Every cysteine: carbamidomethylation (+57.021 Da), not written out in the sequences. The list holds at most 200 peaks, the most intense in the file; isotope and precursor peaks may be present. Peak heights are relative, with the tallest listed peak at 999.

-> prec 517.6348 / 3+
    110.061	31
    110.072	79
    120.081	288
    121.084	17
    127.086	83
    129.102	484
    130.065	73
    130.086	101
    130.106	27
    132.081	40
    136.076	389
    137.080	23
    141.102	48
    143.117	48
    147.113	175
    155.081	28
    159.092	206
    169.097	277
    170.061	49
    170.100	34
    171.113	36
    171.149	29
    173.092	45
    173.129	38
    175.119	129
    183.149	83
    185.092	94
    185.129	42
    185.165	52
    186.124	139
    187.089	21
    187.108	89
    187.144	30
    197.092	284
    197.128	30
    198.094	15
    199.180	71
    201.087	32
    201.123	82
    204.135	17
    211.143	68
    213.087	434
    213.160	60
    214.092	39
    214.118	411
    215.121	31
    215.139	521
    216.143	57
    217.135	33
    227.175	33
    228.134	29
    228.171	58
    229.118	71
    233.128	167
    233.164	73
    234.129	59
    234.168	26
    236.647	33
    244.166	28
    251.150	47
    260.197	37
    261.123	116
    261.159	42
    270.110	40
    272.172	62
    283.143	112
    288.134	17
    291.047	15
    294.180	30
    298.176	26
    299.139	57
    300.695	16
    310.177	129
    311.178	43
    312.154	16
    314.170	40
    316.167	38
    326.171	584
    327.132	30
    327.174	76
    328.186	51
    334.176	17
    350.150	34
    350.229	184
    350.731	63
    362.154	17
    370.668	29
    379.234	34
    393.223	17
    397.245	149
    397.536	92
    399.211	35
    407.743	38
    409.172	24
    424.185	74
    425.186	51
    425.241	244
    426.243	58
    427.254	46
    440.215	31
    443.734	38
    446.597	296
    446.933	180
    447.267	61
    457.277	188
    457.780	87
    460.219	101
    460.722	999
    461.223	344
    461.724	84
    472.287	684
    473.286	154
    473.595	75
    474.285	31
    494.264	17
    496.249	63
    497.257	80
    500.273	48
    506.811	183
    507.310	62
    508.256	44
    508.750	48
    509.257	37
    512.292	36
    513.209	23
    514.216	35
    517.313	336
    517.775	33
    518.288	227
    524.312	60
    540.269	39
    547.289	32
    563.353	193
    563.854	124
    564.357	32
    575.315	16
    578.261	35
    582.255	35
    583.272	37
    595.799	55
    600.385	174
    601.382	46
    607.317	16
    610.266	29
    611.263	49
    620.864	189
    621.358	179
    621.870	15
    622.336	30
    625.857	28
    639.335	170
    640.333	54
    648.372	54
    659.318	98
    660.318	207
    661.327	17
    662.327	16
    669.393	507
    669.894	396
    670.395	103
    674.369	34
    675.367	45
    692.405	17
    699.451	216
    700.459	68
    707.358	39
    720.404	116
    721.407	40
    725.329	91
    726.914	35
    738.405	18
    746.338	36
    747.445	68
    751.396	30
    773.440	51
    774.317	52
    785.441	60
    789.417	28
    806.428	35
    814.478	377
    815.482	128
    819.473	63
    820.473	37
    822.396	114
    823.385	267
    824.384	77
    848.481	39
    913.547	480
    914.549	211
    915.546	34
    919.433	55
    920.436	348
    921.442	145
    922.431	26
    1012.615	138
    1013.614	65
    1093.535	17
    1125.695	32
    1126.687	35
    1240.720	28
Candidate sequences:
* VNPDLVVDVKPSLR - 0.99
Mods: none | Calculated monoisotopic mass: 1549.8828 Da | Bond coverage: 10 of 13 | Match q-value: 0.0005 | Protein: Zinc finger RNA-binding protein (PSYICH_LOCUS7989, A0A9P0CW81) | Taxon: Psylliodes chrysocephalus | Order not shown by the fragments: V1-N2, P11-L13
Interpreted peaks: 175.119: y1, 186.124: a2, 197.092: b2-NH3, 198.094: b2-NH3 M+1, 214.118: b2, 215.121: b2 M+1, 228.134: y4-NH3^2, 236.647: y4^2, 298.176: int. PSL, 300.695: y5^2, 314.170: int. VVD, 326.171: int. PDL, 327.132: int. NPD, 327.174: int. PDL M+1, 328.186: int. DLV, 350.229: y6^2, 350.731: y6^2 M+1, 407.743: y7^2, 409.172: b4-NH3, 425.241: int. PDLV, 426.243: int. PDLV M+1, 427.254: int. DLVV, 440.215: int. NPDL, 446.597: y12^3, 446.933: y12^3 M+1, 447.267: y12^3 M+2, 457.277: y8^2, 457.780: y8^2 M+1, 472.287: y4, 473.286: y4 M+1, 506.811: y9^2, 507.310: y9^2 M+1, 563.353: y10^2, 563.854: y10^2 M+1, 564.357: y10^2 M+2, 600.385: y5, 620.864: y11^2, 639.335: int. PDLVVD, 640.333: int. PDLVVD M+1, 669.393: y12^2, 669.894: y12^2 M+1, 670.395: y12^2 M+2, 699.451: y6, 700.459: y6 M+1, 814.478: y7, 815.482: y7 M+1, 913.547: y8, 914.549: y8 M+1, 915.546: y8 M+2, 1012.615: y9, 1013.614: y9 M+1, 1125.695: y10, 1240.720: y11

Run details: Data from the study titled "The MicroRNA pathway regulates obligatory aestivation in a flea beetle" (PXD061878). Sample: Psylliodes chrysocephalus. Sample conditions: material: whole body, adult females (pool of 4). Proteolysis: trypsin. The instrument in this experiment was Q Exactive; ions were fragmented by HCD.